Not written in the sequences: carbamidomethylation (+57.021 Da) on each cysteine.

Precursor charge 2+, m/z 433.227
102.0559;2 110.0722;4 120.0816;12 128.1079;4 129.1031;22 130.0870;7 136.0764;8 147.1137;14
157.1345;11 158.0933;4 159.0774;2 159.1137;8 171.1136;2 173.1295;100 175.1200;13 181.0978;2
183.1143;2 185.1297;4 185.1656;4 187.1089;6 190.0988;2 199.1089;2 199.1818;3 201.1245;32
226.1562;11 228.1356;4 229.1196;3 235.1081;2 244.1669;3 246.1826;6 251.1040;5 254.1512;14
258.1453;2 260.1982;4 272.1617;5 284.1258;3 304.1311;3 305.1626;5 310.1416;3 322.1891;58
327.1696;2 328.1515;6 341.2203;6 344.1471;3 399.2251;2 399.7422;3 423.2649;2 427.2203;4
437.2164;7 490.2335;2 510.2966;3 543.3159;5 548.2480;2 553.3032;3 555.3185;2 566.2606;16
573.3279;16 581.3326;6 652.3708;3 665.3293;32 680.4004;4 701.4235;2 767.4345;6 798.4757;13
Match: SLVEDFR
Chance of being right: 99%
Backbone bonds with an ion: 5 of 6; From protein: GTP-binding protein (DRG1, Q5A779); Observed mass: 864.439 Da
Peak labels:
mz,ion
173.1295,a2
322.1891,y2
201.1245,b2
665.3293,y5
566.2606,y4
175.1200,y1
120.0816,F immonium
437.2164,y3
305.1626,y2-NH3
158.0933,y1-NH3
229.1196,internal VE
344.1471,internal VED
548.2480,y4-H2O
183.1143,b2-H2O
102.0559,E immonium
Apparently also in the isolation window: LASLLPKPTEVK, 3+, precursor 432.60. Ions: y1 147.1137, b2 185.1297, y2 246.1826, b3 272.1617, y5 573.3279, y6 701.4235, y7 798.4757

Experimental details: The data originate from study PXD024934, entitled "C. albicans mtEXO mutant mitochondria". Organism: Candida albicans. Conditions of this sample: material: isolated mitochondria; extract: FASP trypsin digest. Enzymatic digestion was performed using trypsin. MS2 spectra: HCD, acquired on LTQ Orbitrap Elite.